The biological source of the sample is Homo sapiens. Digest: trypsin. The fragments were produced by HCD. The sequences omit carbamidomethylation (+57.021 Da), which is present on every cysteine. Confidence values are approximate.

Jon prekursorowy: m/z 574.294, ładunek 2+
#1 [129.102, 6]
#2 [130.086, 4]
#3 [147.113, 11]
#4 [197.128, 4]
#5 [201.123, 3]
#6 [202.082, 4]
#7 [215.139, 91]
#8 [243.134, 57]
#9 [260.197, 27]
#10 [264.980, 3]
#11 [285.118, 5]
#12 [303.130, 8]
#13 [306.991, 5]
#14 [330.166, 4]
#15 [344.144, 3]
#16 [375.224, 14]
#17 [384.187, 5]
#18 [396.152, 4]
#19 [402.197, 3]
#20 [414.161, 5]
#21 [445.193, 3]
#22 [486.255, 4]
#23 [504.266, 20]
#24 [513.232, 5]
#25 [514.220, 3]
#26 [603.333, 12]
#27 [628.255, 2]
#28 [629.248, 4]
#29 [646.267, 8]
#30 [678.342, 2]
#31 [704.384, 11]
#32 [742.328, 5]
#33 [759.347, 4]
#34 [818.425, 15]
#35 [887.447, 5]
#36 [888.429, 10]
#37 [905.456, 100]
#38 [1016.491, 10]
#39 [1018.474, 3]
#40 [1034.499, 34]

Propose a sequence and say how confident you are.
IESNTVEDIK [0.99]

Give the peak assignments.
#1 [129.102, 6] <y1-H2O>
#2 [130.086, 4] <y1-NH3>
#3 [147.113, 11] <y1>
#4 [197.128, 4] <unassigned>
#5 [201.123, 3] <int TV>
#6 [202.082, 4] <int SN>
#7 [215.139, 91] <a2>
#8 [243.134, 57] <b2>
#9 [260.197, 27] <y2>
#10 [264.980, 3] <unassigned>
#11 [285.118, 5] <int SNT-H2O>
#12 [303.130, 8] <int SNT>
#13 [306.991, 5] <unassigned>
#14 [330.166, 4] <b3>
#15 [344.144, 3] <int VED>
#16 [375.224, 14] <y3>
#17 [384.187, 5] <unassigned>
#18 [396.152, 4] <unassigned>
#19 [402.197, 3] <int SNTV>
#20 [414.161, 5] <unassigned>
#21 [445.193, 3] <int TVED>
#22 [486.255, 4] <y4-H2O>
#23 [504.266, 20] <y4>
#24 [513.232, 5] <unassigned>
#25 [514.220, 3] <unassigned>
#26 [603.333, 12] <y5>
#27 [628.255, 2] <unassigned>
#28 [629.248, 4] <unassigned>
#29 [646.267, 8] <unassigned>
#30 [678.342, 2] <unassigned>
#31 [704.384, 11] <y6>
#32 [742.328, 5] <unassigned>
#33 [759.347, 4] <unassigned>
#34 [818.425, 15] <y7>
#35 [887.447, 5] <y8-H2O>
#36 [888.429, 10] <y8-NH3>
#37 [905.456, 100] <y8>
#38 [1016.491, 10] <y9-H2O>
#39 [1018.474, 3] <unassigned>
#40 [1034.499, 34] <y9>

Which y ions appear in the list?
y1, y2, y3, y4, y5, y6, y7, y8 and y9.

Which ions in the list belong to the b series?
b2 and b3.

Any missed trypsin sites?
Missed sites: 0.